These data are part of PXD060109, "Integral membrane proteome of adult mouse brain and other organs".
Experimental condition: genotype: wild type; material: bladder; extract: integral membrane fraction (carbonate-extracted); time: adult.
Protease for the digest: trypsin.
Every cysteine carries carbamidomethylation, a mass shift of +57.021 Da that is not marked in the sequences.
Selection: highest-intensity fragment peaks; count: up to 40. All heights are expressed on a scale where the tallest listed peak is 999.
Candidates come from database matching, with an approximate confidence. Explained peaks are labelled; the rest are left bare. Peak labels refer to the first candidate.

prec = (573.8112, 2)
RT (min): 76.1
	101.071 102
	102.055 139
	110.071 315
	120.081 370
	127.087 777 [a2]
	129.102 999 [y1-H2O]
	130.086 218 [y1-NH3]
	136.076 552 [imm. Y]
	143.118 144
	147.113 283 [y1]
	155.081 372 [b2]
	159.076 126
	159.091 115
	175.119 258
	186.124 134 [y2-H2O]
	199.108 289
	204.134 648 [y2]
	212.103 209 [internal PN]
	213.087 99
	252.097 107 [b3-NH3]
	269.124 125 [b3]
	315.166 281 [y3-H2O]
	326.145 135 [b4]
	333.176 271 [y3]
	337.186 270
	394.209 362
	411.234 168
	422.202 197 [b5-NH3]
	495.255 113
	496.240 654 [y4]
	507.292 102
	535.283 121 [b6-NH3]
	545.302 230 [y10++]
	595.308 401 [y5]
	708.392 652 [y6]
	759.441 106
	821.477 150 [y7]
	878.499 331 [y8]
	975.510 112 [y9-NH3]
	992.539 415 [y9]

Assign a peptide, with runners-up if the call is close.
GPNGLLVYQ(deam)GK [firm]